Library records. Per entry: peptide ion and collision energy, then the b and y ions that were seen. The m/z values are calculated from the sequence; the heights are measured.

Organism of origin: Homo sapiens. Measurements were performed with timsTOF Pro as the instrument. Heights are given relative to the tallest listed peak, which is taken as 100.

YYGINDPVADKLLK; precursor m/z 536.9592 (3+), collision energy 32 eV
<442.284, 100> y8 2+
<501.376, 63> y4
<1112.631, 63> y10
<616.403, 60> y5
<611.282, 58> b5
<497.239, 57> b4
<260.197, 55> y2
<687.440, 53> y6
<998.588, 42> y9
<883.561, 36> y8
<327.134, 36> b2
<556.819, 35> y10 2+
<786.508, 20> y7
<726.309, 7> b6

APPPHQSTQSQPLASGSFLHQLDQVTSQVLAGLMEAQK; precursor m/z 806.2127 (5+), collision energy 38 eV
<715.352, 100> b7
<685.347, 99> b13 2+
<1277.128, 92> b24 2+
<1369.686, 79> b13
<530.297, 75> y10 2+
<580.278, 74> b11 2+
<776.397, 71> y7
<628.805, 69> b12 2+
<960.518, 68> y9
<847.434, 65> y8
<1031.490, 62> b10
<1326.662, 61> b25 2+
<1159.549, 51> b11
<688.366, 50> y13 2+
<606.292, 48> y5
<720.865, 48> b14 2+
<475.251, 46> y4
<1256.602, 40> b12
<628.320, 36> b6
<480.763, 30> y9 2+
<1059.587, 13> y10
<944.458, 8> b9

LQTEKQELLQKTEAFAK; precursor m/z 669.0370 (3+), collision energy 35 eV
<703.388, 100> y12 2+
<343.198, 83> b3
<574.837, 76> y10 2+
<767.435, 73> y13 2+
<794.441, 70> y7
<857.436, 64> b7
<929.999, 54> b16 2+
<882.481, 52> y15 2+
<1148.667, 52> y10
<670.383, 50> b11 2+
<639.359, 48> y11 2+
<1035.583, 46> y9
<666.346, 44> y6
<242.150, 43> b2
<565.298, 36> y5
<922.499, 8> y8

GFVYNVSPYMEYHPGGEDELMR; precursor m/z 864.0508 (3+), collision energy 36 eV
<864.425, 100> b8
<912.390, 98> y15 2+
<680.340, 93> b6
<1005.440, 85> y17 2+
<652.290, 66> y11 2+
<1143.993, 62> y19 2+
<767.372, 57> b7
<304.166, 43> b3
<581.272, 43> b5
<1003.451, 41> y9
<663.313, 39> y5
<467.229, 34> b4
<955.906, 31> y16 2+
<1062.462, 6> y18 2+

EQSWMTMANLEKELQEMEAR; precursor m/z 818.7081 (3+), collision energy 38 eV
<962.452, 100> y16 2+
<1133.562, 90> y9
<631.806, 72> y10 2+
<763.308, 69> b6
<258.108, 69> b2
<567.285, 65> y9 2+
<246.156, 63> y2
<375.199, 58> y3
<745.369, 57> y12 2+
<1055.492, 53> y17 2+
<1099.008, 53> y18 2+
<896.932, 52> y15 2+
<531.220, 48> b4
<846.408, 48> y14 2+
<780.888, 47> y13 2+
<635.282, 47> y5
<1005.467, 45> y8
<876.424, 42> y7
<688.348, 38> y11 2+
<763.340, 35> y6
<846.392, 35> b14 2+
<506.239, 33> y4
<1262.604, 33> y10
<1375.689, 28> y11

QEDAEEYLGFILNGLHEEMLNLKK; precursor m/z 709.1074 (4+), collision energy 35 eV
<928.509, 100> y16 2+
<826.464, 78> y14 2+
<702.258, 77> b6
<713.380, 67> y12 2+
<769.922, 67> y13 2+
<275.208, 62> y2
<1182.495, 53> b10
<899.998, 51> y15 2+
<875.502, 48> y7
<1035.427, 48> b9
<1004.544, 46> y8
<746.459, 41> y6
<1141.603, 41> y9
<615.419, 38> y5
<865.321, 38> b7
<573.215, 8> b5

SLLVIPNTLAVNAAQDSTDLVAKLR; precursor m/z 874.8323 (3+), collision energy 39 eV
<314.207, 100> b3
<1105.611, 100> y21 2+
<458.285, 94> y8 2+
<836.455, 66> y16 2+
<737.456, 59> b7
<1155.145, 58> y22 2+
<751.402, 56> y14 2+
<943.521, 54> y18 2+
<1049.069, 47> y20 2+
<526.360, 46> b5
<1002.594, 44> y9
<586.404, 43> y5
<699.488, 40> y6
<1316.717, 38> y12
<694.381, 37> y13 2+
<487.335, 33> y4
<413.276, 29> b4

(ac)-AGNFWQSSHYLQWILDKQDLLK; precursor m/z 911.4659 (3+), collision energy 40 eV
<285.119, 100> b3
<859.488, 86> y7
<430.248, 84> y7 2+
<907.004, 75> y14 2+
<746.326, 65> b6
<618.267, 65> b5
<543.332, 62> y9 2+
<1151.105, 61> y18 2+
<824.371, 56> b13 2+
<972.572, 54> y8
<1058.065, 42> y17 2+
<1085.656, 41> y9
<994.036, 39> y16 2+
<616.366, 35> y5
<744.461, 30> y6